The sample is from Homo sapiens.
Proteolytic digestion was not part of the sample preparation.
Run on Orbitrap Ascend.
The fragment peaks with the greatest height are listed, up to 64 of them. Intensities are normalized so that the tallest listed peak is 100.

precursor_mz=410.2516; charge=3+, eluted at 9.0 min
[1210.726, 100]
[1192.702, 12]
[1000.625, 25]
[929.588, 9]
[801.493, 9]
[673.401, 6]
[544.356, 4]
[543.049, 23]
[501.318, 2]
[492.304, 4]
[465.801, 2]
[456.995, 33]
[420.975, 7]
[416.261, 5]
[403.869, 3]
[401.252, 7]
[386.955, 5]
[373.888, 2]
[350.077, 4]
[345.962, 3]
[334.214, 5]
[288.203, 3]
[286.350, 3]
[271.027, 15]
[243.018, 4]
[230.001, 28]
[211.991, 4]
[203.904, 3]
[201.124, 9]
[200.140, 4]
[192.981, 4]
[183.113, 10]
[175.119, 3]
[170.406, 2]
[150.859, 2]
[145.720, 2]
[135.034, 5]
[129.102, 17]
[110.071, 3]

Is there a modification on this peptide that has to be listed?
No, none to report.

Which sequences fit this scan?
EVAKKEKQLR (confidence 99%)

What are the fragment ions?
175.119	y1+
288.203	y2+
416.261	y3+
544.356	y4+
673.401	y5+
801.493	y6+
401.252	y6++
929.588	y7+
1000.625	y8+
334.214	y8+++
492.304	y8-NH3++
201.124	a2+